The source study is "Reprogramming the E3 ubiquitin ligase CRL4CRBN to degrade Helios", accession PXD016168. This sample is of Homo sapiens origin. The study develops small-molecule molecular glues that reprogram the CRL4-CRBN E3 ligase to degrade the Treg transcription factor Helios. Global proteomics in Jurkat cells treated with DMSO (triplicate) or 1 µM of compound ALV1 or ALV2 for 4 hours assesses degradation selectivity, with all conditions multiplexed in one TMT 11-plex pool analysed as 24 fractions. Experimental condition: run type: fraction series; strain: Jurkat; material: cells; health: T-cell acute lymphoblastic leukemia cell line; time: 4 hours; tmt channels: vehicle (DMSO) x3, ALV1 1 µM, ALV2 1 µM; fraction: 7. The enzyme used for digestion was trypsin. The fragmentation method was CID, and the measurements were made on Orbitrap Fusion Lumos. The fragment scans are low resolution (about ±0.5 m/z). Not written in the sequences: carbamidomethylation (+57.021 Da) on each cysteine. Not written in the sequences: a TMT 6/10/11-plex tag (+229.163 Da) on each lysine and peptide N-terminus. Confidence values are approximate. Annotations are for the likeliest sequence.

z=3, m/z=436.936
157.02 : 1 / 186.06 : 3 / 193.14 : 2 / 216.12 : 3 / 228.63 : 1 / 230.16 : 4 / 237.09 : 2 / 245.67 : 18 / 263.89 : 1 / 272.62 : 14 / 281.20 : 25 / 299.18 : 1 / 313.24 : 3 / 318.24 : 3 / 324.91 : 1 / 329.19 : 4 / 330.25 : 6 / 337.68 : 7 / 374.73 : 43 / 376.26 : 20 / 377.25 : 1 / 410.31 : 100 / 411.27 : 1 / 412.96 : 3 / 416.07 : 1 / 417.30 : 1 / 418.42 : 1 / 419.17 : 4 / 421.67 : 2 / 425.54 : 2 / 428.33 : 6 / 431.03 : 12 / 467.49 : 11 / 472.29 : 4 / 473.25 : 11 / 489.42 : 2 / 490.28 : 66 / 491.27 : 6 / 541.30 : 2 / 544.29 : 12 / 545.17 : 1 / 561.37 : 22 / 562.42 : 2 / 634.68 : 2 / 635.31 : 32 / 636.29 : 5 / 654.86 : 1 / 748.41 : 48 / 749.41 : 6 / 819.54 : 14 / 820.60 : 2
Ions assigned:
m/z 410.31: b5^2
m/z 490.28: y2
m/z 748.41: b4
m/z 374.73: b4^2
m/z 635.31: b3
m/z 281.20: y3^2
m/z 561.37: y3
m/z 376.26: y1
m/z 245.67: y2^2
m/z 819.54: b5
m/z 431.03: p-H2O^3
m/z 544.29: y3-NH3
m/z 467.49: b6^2
m/z 473.25: y2-NH3
m/z 337.68: y4^2
m/z 491.27: y2 13C
m/z 749.41: b4 13C
m/z 636.29: b3 13C
m/z 419.17: y5^2
m/z 820.60: b5 13C
m/z 562.42: y3 13C
m/z 377.25: y1 13C
m/z 545.17: y3-NH3 13C
Top candidate: ELYLANK, 99%
Modified residues: only the fixed ones | Cleavages seen: 5 of 6 | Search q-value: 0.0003 | Protein match: Protein timeless homolog (TIMELESS, Q9UNS1) | Residues: 832-838 | Taxon: Homo sapiens | Observed mass: 1307.786 Da | Order not shown by the fragments: E1-L2